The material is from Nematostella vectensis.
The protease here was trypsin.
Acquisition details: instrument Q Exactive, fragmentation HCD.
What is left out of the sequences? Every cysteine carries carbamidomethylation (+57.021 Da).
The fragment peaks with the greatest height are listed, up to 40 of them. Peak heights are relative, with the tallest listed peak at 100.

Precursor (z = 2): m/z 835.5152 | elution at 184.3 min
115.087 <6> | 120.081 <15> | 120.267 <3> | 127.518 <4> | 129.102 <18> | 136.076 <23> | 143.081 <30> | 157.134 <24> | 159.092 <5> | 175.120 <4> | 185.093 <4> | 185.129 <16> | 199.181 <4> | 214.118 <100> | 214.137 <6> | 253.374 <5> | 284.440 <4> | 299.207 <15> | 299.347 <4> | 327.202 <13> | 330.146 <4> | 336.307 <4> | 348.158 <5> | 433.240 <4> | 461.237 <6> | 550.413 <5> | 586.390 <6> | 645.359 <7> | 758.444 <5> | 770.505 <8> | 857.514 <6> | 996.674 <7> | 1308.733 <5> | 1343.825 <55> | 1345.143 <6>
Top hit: [+43.0058]-VAIPSYLIALVVGALK (confidence 40%)
Neutral mass: 1669.016 Da
Peaks accounted for: 586.390 is y6, 770.505 is y8, 996.674 is y10, 1343.825 is y13, 143.081 is b1, 214.118 is b2, 327.202 is b3, 129.102 is y1-18, 115.087 is a1, 299.207 is a3, 157.134 is int AI-28, 185.093 is int PS, 185.129 is int AI, 461.237 is int IPSY, 645.359 is int PSYLIA, 136.076 is imm. Y